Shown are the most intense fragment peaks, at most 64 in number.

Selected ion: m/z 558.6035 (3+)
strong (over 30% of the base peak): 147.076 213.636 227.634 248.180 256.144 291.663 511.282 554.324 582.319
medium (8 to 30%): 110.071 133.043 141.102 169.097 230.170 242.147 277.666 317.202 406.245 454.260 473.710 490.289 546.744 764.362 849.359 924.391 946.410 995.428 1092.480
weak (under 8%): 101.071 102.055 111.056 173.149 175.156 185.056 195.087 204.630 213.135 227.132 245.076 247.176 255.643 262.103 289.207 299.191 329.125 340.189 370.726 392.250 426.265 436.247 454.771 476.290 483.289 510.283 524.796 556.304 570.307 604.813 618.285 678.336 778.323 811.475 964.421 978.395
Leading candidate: no peptide assigned
Precursor neutral mass: 1672.789 Da

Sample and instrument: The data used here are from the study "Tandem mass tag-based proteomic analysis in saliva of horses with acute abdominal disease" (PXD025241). Organism: Equus caballus. Sample details: material: saliva; mixed conditions: acute abdominal disease and healthy horses with pooled internal standard. The digest was prepared with trypsin. These spectra were measured on Q Exactive Plus.